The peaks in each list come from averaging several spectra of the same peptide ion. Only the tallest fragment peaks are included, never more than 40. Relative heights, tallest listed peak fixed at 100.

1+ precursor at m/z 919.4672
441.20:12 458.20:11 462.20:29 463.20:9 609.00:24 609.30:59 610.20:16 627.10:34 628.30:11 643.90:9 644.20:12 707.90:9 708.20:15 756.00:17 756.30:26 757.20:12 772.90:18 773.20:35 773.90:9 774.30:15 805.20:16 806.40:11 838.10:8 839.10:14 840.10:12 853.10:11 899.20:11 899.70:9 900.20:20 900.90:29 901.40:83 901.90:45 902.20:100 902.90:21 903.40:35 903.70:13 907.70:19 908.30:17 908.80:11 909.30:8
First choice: NPVFWEK, firm, 99%
Mods: none | Calculated monoisotopic mass: 918.4600 Da | Explained intensity: 48% | Bond coverage: 6 of 6 | Protein match: Class B acid phosphatase (aphA, P0AE22)
Ion assignments: {"b4": 458.20, "y3": 462.20, "y3 M+1": 463.20, "y4": 609.30, "y4 M+1": 610.20, "b5-NH3": 627.10, "b5": 644.20, "y5": 708.20, "b6": 773.20, "y6": 805.20, "p-H2O": 901.40, "p-NH3": 902.20}

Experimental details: Organism: Escherichia coli. Fragmentation by CID. Low-resolution MS/MS; allow 0.5 m/z on fragment masses.